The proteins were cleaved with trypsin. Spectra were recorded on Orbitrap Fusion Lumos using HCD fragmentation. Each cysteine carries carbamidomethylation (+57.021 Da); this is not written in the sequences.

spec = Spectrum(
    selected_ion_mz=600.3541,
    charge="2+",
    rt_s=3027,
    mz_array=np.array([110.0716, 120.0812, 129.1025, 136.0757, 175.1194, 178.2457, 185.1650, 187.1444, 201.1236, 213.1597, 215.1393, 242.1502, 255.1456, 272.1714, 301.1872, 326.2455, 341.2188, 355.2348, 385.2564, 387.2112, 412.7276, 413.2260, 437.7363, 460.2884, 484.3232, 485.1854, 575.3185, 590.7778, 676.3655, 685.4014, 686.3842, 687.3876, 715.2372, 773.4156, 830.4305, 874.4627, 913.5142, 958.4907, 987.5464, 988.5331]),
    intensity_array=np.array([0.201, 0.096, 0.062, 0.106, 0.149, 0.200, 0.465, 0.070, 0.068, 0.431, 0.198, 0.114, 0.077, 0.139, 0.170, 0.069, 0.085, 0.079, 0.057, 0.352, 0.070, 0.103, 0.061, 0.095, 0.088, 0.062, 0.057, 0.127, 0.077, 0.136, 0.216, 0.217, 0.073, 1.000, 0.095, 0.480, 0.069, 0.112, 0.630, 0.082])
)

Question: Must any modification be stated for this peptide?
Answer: No, none.

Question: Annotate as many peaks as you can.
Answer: y1 175.1194 | a2 185.1650 | int(IT-CO) 187.1444 | b2 213.1597 | int(IT) 215.1393 | b3 326.2455 | y7²⁺ 387.2112 | y8²⁺ 437.7363 | y4 460.2884 | y5 575.3185 | y6 676.3655 | y7 773.4156 | y8 874.4627 | y9 987.5464

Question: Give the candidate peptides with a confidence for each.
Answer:
1. LVITPTDTIAR [0.99]

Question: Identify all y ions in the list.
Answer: y1, y4, y5, y6, y7, y8 and y9.

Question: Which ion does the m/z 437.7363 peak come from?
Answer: Peak m/z 437.7363 -> y8²⁺: the last 8 residues (TPTDTIAR), charge 2+.